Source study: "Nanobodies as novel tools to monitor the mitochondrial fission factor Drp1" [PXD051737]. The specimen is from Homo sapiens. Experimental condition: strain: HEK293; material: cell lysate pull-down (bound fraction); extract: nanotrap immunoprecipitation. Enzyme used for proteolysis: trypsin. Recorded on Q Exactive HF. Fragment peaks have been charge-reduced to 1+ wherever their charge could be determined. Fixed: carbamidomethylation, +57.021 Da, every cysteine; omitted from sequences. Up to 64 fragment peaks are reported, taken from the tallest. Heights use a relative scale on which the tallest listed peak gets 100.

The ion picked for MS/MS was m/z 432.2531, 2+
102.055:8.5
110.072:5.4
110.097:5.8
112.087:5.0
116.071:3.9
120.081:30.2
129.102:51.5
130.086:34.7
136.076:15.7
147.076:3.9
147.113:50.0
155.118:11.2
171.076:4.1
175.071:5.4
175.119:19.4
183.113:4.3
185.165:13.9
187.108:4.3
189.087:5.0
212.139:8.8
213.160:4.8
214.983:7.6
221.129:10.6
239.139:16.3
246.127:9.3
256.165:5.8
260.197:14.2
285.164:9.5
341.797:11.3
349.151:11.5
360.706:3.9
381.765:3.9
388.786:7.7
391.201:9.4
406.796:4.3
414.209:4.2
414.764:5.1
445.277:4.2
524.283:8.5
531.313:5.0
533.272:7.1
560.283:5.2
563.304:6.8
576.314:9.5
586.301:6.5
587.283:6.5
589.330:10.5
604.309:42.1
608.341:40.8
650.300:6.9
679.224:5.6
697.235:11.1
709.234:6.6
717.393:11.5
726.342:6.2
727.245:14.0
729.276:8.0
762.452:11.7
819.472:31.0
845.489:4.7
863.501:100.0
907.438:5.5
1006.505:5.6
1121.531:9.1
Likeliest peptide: (+26.02)-TKYNALK - 85%; something unlisted - 15%
Mods: an acetaldehyde adduct on the N-terminus
Theoretical neutral mass: 862.4913 Da
Explained intensity: 52%
Cleavages seen: 5 of 6
Protein match: Chymotrypsinogen B (P00767)
Measured neutral mass: 862.492 Da
Order taken from the database: T1-K2
Assignments:
102.055:8.5 [n/a]
110.072:5.4 [n/a]
110.097:5.8 [n/a]
112.087:5.0 [n/a]
116.071:3.9 [n/a]
120.081:30.2 [n/a]
129.102:51.5 [y1-H2O]
130.086:34.7 [y1-NH3]
136.076:15.7 [imm Y]
147.076:3.9 [n/a]
147.113:50.0 [y1]
155.118:11.2 [n/a]
171.076:4.1 [n/a]
175.071:5.4 [n/a]
175.119:19.4 [n/a]
183.113:4.3 [n/a]
185.165:13.9 [n/a]
187.108:4.3 [n/a]
189.087:5.0 [n/a]
212.139:8.8 [n/a]
213.160:4.8 [n/a]
214.983:7.6 [n/a]
221.129:10.6 [n/a]
239.139:16.3 [b2-NH3]
246.127:9.3 [n/a]
256.165:5.8 [b2]
260.197:14.2 [y2]
285.164:9.5 [n/a]
341.797:11.3 [n/a]
349.151:11.5 [int. YNA]
360.706:3.9 [n/a]
381.765:3.9 [n/a]
388.786:7.7 [n/a]
391.201:9.4 [n/a]
406.796:4.3 [n/a]
414.209:4.2 [n/a]
414.764:5.1 [n/a]
445.277:4.2 [y4]
524.283:8.5 [n/a]
531.313:5.0 [n/a]
533.272:7.1 [b4]
560.283:5.2 [n/a]
563.304:6.8 [n/a]
576.314:9.5 [a5]
586.301:6.5 [b5-H2O]
587.283:6.5 [b5-NH3]
589.330:10.5 [n/a]
604.309:42.1 [b5]
608.341:40.8 [y5]
650.300:6.9 [n/a]
679.224:5.6 [n/a]
697.235:11.1 [n/a]
709.234:6.6 [n/a]
717.393:11.5 [b6]
726.342:6.2 [n/a]
727.245:14.0 [n/a]
729.276:8.0 [n/a]
762.452:11.7 [n/a]
819.472:31.0 [n/a]
845.489:4.7 [n/a]
863.501:100.0 [prec]
907.438:5.5 [n/a]
1006.505:5.6 [n/a]
1121.531:9.1 [n/a]